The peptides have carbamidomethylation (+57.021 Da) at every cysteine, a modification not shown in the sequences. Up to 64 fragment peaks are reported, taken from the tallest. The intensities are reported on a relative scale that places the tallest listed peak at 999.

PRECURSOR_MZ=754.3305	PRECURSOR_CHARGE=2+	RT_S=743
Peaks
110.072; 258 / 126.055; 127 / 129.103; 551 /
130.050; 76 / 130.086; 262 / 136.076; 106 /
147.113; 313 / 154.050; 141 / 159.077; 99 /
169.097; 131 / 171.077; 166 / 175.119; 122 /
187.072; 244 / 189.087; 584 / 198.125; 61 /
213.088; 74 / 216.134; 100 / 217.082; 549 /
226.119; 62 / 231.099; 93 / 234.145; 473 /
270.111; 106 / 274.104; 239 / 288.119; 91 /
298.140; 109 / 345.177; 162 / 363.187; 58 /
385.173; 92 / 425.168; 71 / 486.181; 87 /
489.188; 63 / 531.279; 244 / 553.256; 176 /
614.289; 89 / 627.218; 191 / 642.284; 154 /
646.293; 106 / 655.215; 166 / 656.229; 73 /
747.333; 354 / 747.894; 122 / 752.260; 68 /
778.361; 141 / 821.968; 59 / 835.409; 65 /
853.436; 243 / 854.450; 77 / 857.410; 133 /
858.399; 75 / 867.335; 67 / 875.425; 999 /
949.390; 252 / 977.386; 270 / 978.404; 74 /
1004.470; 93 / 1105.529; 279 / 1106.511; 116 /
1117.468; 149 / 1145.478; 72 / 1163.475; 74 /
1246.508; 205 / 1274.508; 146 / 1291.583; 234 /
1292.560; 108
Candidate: SEGETEPPQPAESK, carrying a sodium ion in place of a proton (+21.982 Da) at an undetermined site, 90%
Organism: Saccharomyces cerevisiae; Neutral mass: 1506.646 Da
Ion assignments: 129.103: y1-H2O, 130.086: y1-NH3, 147.113: y1, 159.077: int(EG-CO), 169.097: int(PA), 187.072: int(EG), 189.087: a2, 198.125: int(PQ-CO), 213.088: int(ET-H2O), 216.134: y2-H2O, 217.082: b2, 226.119: int(PQ), 231.099: int(ET), 234.145: y2, 270.111: int(GET-H2O), 274.104: b3, 288.119: int(GET), 298.140: int(PAE), 345.177: y3-H2O, 363.187: y3, 385.173: int(PAES), 486.181: b5-H2O, 531.279: y5, 553.256: y10²⁺, 646.293: y12²⁺, 655.215: b6, 752.260: b7, 853.436: y8, 949.390: a9, 977.386: b9, 1004.470: y9, 1105.529: y10, 1145.478: b11, 1274.508: b12, 1291.583: y12

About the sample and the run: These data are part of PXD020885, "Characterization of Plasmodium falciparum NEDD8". This sample is of Saccharomyces cerevisiae origin. Digestion protease: trypsin. The instrument in this experiment was Q Exactive HF; ions were fragmented by HCD.